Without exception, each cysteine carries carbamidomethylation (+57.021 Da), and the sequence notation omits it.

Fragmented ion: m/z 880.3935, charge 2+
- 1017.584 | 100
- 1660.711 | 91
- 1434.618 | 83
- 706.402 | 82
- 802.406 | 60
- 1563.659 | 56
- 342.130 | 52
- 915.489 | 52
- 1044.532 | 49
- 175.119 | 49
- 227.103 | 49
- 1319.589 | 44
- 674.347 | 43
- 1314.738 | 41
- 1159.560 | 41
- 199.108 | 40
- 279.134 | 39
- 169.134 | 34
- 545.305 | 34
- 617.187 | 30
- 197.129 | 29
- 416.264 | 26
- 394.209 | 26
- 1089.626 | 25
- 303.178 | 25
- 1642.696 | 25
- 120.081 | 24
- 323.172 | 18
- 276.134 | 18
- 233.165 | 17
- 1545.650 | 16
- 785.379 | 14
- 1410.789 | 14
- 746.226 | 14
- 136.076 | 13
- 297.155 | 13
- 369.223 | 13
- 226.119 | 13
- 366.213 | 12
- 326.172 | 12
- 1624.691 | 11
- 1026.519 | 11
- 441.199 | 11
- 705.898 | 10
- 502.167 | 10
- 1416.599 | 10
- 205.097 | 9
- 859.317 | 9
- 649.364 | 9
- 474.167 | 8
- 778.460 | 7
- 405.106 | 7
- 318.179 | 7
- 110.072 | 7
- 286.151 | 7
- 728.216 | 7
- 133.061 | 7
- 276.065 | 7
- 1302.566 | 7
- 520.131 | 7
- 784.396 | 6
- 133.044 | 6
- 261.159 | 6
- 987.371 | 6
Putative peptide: VPEDCDELQEEIQR
Conf.: 0.99
Competing matches: none
Theoretical neutral mass: 1758.7730 Da
Explained intensity: 64%
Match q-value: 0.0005
Measured neutral mass: 1758.772 Da
Order not shown by the fragments: none
Marked peaks:
1660.711 y13
1434.618 y11
802.406 y6
1563.659 y12
342.130 PED internal
915.489 y7
1044.532 y8
175.119 y1
227.103 PE internal
1319.589 y10
674.347 y5
1159.560 y9
199.108 PE-CO internal
169.134 a2
545.305 y4
617.187 PEDCD internal
197.129 b2
416.264 y3
303.178 y2
1642.696 y13-H2O
1545.650 y12-H2O
785.379 y6-NH3
746.226 PEDCDE internal
326.172 b3
1026.519 y8-H2O
441.199 b4
1416.599 y11-H2O
405.106 EDC internal
286.151 y2-NH3
276.065 DC internal
1302.566 y10-NH3
520.131 EDCD internal
784.396 y6-H2O
133.044 Imm-C(cam)

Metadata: Species in the dataset: Spodoptera frugiperda and Trichoplusia ni. Recorded for this sample: strain: Sf21; material: cells; extract: tryptic peptides, high pH reversed-phase prefractionated; method: MaxQuant Andromeda peak list, HCD FTMS. Proteins were subjected to digestion with trypsin. Processing: isotope clusters collapsed and converted to charge 1; other peaks left as measured.